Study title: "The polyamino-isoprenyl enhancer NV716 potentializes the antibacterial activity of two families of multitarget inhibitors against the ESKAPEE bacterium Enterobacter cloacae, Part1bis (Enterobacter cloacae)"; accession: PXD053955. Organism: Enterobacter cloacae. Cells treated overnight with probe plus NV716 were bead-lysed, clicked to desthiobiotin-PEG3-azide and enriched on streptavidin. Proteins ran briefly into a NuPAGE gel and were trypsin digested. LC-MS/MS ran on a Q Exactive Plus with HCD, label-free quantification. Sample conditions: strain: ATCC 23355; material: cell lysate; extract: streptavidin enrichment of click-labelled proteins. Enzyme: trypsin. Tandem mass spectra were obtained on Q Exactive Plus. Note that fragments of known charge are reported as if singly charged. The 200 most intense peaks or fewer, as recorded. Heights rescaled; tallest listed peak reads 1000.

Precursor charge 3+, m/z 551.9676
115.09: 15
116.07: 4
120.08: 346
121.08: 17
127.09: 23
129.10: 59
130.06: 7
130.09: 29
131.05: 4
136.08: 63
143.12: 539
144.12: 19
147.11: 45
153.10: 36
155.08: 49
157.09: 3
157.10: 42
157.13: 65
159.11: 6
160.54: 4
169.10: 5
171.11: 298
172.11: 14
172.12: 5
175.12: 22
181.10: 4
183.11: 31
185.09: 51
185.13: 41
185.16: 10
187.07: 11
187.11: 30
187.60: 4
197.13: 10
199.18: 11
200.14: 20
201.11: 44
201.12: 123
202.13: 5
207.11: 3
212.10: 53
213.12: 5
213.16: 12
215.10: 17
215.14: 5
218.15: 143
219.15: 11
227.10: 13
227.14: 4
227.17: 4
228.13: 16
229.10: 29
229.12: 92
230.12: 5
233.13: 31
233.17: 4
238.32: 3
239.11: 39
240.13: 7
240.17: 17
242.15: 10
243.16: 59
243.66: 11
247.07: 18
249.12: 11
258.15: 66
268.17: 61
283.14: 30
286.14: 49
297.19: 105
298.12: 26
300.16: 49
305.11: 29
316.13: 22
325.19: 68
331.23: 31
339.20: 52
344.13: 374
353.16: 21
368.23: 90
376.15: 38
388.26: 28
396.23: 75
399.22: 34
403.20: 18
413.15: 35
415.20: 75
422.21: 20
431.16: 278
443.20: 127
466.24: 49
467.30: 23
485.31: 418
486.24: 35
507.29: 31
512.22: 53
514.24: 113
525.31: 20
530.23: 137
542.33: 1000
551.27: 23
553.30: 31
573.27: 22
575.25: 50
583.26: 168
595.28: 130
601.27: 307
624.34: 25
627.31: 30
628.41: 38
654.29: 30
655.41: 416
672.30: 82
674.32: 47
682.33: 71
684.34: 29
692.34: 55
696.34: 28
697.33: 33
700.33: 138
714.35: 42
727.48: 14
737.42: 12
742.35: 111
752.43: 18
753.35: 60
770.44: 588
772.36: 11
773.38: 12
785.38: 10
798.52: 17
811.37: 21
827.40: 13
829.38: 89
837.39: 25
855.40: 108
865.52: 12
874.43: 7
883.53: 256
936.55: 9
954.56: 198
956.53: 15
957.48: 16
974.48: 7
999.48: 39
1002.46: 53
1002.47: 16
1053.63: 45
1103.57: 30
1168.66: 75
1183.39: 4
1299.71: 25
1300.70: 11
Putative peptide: AVSPMDVALDIGPGLAK - 99%
Modified residues: none
Elemental formula: C73H124N18O23S
Error: +0.1 ppm
Matched intensity: 72%
Cleavages seen: 15 of 16
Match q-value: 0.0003
Precursor neutral mass: 1652.881 Da
Residues whose order the peaks leave open: A1-V2
Assigned peaks:
- 147.11: y1
- 218.15: y2
- 331.23: y3
- 388.26: y4
- 485.31: y5
- 243.16: y5++
- 542.33: y6
- 655.41: y7
- 770.44: y8
- 883.53: y9
- 954.56: y10
- 1053.63: y11
- 1168.66: y12
- 1299.71: y13
- 171.11: b2
- 258.15: b3
- 486.24: b5
- 601.27: b6
- 700.33: b7
- 999.48: b10
- 129.10: y1-H2O
- 130.09: y1-NH3
- 200.14: y2-H2O
- 201.12: y2-NH3
- 752.43: y8-H2O
- 865.52: y9-H2O
- 936.55: y10-H2O
- 153.10: b2-H2O
- 240.13: b3-H2O
- 583.26: b6-H2O
- 682.33: b7-H2O
- 143.12: a2
- 573.27: a6
- 127.09: internal-GP-CO
- 155.08: internal-GP
- 157.10: internal-SP-CO
- 157.13: internal-AL-CO
- 159.11: internal-VS-CO
- 169.10: internal-VS-H2O
- 185.09: internal-SP
- 185.13: internal-AL
- 187.11: internal-VS
- 201.11: internal-PM-CO
- 212.10: internal-GPG
- 215.10: internal-DV
- 229.10: internal-PM
- 229.12: internal-LD
- 242.15: internal-GLA
- 247.07: internal-MD
- 268.17: internal-IGP
- 286.14: internal-DVA
- 300.16: internal-ALD
- 316.13: internal-SPM
- 325.19: internal-IGPG
- 339.20: internal-PGLA
- 344.13: internal-PMD
- 399.22: internal-DVAL
- 415.20: internal-VSPM
- 431.16: internal-SPMD
- 443.20: internal-PMDV
- 514.24: internal-PMDVA
- 144.12: a2 isotope
- 172.12: b2 isotope
- 202.13: y2-NH3 isotope
- 219.15: y2 isotope
- 230.12: internal-LD isotope
- 243.66: y5++ isotope